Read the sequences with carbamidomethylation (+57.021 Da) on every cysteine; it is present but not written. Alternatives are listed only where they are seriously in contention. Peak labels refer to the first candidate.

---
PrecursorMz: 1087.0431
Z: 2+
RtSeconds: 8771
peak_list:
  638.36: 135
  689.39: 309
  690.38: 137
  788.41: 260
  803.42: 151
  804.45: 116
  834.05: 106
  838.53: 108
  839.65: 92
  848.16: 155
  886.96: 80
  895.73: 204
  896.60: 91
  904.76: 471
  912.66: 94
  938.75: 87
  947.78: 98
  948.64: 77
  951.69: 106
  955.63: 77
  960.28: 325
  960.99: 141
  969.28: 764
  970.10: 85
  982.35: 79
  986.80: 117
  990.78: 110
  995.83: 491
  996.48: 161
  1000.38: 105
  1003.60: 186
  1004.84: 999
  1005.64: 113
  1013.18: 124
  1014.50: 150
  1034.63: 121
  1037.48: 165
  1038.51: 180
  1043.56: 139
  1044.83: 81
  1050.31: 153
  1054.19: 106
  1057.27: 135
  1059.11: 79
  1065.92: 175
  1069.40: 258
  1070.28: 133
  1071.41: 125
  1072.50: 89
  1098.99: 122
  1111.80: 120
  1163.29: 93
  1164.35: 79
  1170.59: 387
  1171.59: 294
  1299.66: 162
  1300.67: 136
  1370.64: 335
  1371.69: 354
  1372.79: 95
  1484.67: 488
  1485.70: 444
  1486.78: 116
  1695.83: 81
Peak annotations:
m/z 1004.84: b19^2
m/z 969.28: b18^2
m/z 1484.67: b14
m/z 904.76: b17^2
m/z 1485.70: b14 isotope
m/z 1170.59: b11
m/z 1371.69: y12
m/z 1370.64: b13
m/z 689.39: y6
m/z 1171.59: b11 isotope
m/z 1003.60: y9
m/z 1299.66: b12
m/z 803.42: y7
m/z 690.38: y6 isotope
m/z 1300.67: b12 isotope
m/z 1486.78: y13
m/z 1372.79: y12 isotope
Putative peptide: GTGQDIDDRIVEANPLLEAF [0.99]
PTMs: none | Chemical formula: C94H149N25O34 | Monoisotopic mass: 2172.0699 Da | Mass error: +0.8 ppm | Intensity explained: 48% | Cleavages seen: 9 of 19 | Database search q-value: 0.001 | Measured neutral mass: 2172.072 Da

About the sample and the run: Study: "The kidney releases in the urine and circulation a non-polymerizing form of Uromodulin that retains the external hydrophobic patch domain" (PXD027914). The sample was prepared from Homo sapiens. Sample details: method: Orbitrap Fusion Lumos, chymotrypsin digest, CID. The peptides come from proteins digested with chymotrypsin. Precursor fragmentation: CID. Fragment m/z values are accurate only to about 0.5.